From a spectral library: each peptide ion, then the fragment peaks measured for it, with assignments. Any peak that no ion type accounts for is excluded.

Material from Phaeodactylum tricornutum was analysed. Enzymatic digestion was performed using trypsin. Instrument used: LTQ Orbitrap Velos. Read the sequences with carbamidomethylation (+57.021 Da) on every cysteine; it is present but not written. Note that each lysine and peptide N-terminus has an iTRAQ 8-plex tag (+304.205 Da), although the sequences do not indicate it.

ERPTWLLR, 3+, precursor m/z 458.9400
158.092 18 y1-NH3
175.119 100 y1
295.681 28 b2(2+)
434.254 15 b1
487.771 28 b5(2+)
544.311 35 b6(2+)
573.328 20 b2-NH3
587.366 23 y4
600.855 17 b7(2+)
688.415 17 y5
785.467 48 y6
Confidence: confident

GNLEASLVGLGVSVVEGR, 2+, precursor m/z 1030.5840
112.087 11 Imm-R-NH3
157.098 8 internal VG
158.092 17 y1-NH3
175.119 49 y1
187.108 8 internal VS
215.114 12 y2-NH3
228.134 8 internal NL
232.140 81 y2
286.176 8 internal VSV
327.201 10 internal VGLG
344.156 8 y3-NH3
361.183 14 y3
362.230 61 b1
443.224 8 y4-NH3
448.279 21 a2
460.250 15 y4
476.273 100 b2
559.322 8 y5
561.363 36 a3
589.357 43 b3
646.350 21 y6
690.408 18 a4
718.398 64 b4
789.438 30 b5
802.442 29 y8
858.457 25 b6-H2O
876.469 37 b6
915.526 13 y9
971.545 14 b7-H2O
972.546 60 y10
989.552 30 b7
1071.615 39 y11
1088.616 15 b8
1145.640 17 b9
1184.701 18 y12
1271.730 36 y13
1342.768 56 y14
1454.805 8 y15-NH3
1471.813 31 y15
1584.902 19 y16
1698.956 10 y17
Confidence: confident

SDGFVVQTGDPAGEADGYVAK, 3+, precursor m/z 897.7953
136.075 8 Imm-Y
141.102 16 internal PA-CO
169.097 16 internal PA
187.071 6 internal GE
213.087 5 internal DP
226.118 15 internal PAG
228.134 11 internal VQ
258.108 7 internal AGE
274.103 9 internal TGD
355.160 30 internal PAGE
392.242 7 b1
402.162 11 internal QTGD
426.197 9 internal PAGEA
451.314 47 y1
507.268 27 b2
522.351 88 y2
541.225 23 internal PAGEAD
564.292 10 b3
569.803 10 y8-H2O(2+)
621.421 57 y3
683.362 10 a4
691.365 30 y11(2+)
711.358 61 b4
782.428 10 a5
784.482 16 y4
810.425 100 b5
841.504 47 y5
909.494 77 b6
956.531 37 y6
1009.560 7 y7-H2O
1027.568 33 y7
1037.554 43 b7
1138.604 15 b8
1156.617 9 y8
1195.627 15 b9
1213.634 31 y9
1284.675 8 y10
1292.643 7 b10-H2O
1293.625 7 b10-NH3
1310.649 90 b10
1381.720 25 y11
1478.732 8 b12
Confidence: confident

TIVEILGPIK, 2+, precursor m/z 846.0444
127.087 5 internal GP-CO
155.081 9 internal GP
183.149 17 internal PI-CO
211.145 5 internal PI
229.119 9 internal VE
268.165 8 internal LGP
305.209 21 tag ion
406.257 64 b1
451.315 51 y1
491.345 15 a2
501.332 17 b2-H2O
519.341 52 b2
590.418 6 a3
618.411 36 b3
661.453 28 y3
718.473 38 y4
729.445 7 b4-H2O
747.452 100 b4
831.556 17 y5
842.523 6 b5-H2O
860.537 38 b5
944.639 5 y6
973.619 13 b6
1030.644 11 b7
Confidence: confident